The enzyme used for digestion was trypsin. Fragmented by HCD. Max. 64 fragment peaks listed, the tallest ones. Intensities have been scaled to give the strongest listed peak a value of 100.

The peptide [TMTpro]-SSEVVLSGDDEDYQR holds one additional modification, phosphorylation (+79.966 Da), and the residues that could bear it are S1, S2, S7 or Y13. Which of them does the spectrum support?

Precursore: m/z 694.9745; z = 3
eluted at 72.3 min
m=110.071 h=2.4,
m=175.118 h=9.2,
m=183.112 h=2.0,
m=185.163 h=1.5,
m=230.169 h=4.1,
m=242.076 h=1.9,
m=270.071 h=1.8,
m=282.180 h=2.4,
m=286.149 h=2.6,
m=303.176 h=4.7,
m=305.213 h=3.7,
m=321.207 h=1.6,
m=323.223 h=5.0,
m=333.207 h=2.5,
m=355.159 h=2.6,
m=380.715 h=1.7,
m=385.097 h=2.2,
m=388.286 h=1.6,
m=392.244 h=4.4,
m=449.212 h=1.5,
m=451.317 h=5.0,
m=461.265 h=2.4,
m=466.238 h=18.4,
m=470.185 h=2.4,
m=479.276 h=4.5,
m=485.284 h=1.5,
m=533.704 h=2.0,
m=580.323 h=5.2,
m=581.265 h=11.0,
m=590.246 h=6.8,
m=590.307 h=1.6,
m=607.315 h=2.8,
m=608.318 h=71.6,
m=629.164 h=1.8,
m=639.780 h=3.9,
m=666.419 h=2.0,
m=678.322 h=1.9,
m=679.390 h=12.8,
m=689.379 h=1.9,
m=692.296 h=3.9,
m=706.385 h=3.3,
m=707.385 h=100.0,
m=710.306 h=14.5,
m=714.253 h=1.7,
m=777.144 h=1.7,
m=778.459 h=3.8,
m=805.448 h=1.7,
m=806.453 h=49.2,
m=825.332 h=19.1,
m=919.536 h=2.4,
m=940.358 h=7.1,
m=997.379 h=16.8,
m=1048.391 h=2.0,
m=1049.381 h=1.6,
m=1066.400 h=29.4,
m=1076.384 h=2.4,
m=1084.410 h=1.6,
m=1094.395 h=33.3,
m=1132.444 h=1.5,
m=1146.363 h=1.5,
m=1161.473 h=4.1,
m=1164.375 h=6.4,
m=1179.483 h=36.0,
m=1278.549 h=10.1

b3 at 608.318, b4 at 707.385 and b5 at 806.453 can be matched with the modification on S7, but not with it on S2. S7 accounts for b3 at 608.318, b4 at 707.385 and b5 at 806.453, which S1 cannot do. A modification at S7 accounts for y3 at 466.238, y6 at 825.332 and y8 at 997.379, whereas one at Y13 does not. The site is S7, that is, [TMTpro]-SSEVVLS[Phospho]GDDEDYQR.

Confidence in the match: near certain
What each peak is:
- 175.118: y1
- 303.176: y2
- 466.238: y3
- 581.265: y4
- 710.306: y5
- 825.332: y6
- 940.358: y7
- 997.379: y8
- 1164.375: y9
- 392.244: b1
- 479.276: b2
- 608.318: b3
- 707.385: b4
- 806.453: b5
- 919.536: b6
- 286.149: y2-17
- 449.212: y3-17
- 692.296: y5-18
- 1066.400: y9-98
- 1146.363: y9-18
- 533.704: y9-98^2
- 1179.483: y10-98
- 590.246: y10-98^2
- 1278.549: y11-98
- 639.780: y11-98^2
- 461.265: b2-18
- 590.307: b3-18
- 689.379: b4-18
- 580.323: a3
- 679.390: a4
- 778.459: a5
- 305.213: cleaved tag